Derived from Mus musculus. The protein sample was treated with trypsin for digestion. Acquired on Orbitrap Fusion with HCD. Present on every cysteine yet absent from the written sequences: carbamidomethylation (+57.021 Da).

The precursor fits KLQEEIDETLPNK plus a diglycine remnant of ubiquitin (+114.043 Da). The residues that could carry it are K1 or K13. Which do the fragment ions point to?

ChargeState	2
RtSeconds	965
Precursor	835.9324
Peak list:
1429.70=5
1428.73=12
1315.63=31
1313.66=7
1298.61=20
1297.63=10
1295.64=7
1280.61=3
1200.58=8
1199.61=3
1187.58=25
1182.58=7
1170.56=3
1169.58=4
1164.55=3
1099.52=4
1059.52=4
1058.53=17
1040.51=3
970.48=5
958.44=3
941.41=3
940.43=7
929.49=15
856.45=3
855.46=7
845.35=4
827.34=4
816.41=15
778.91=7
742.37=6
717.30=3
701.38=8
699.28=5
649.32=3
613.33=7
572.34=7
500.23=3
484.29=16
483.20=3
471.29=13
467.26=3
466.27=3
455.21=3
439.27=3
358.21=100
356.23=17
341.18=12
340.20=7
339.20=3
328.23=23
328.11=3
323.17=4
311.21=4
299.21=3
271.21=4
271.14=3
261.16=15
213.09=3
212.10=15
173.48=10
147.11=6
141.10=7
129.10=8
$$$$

The modification sits at K1, so the peptide is K(gg)LQEEIDETLPNK. Take y3 at 358.21, y10 at 1187.58 and y11 at 1315.63: this evidence fits K1 and not K13.

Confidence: firm
What each peak is: y1-18 129.10, y1 147.11, internal PN 212.10, y2 261.16, a2 328.23, b2-17 339.20, y3-18 340.20, y3-17 341.18, b2 356.23, y3 358.21, b3-18 466.27, b3-17 467.26, y4 471.29, b3 484.29, internal LQEE 500.23, y5 572.34, b4 613.33, y11-18^2 649.32, y6 701.38, b5 742.37, y7 816.41, b6 855.46, y8 929.49, b7 970.48, y9 1058.53, b8 1099.52, y10-18 1169.58, y10-17 1170.56, y10 1187.58, b10-18 1295.64, y11-18 1297.63, y11-17 1298.61, b10 1313.66, y11 1315.63, y12 1428.73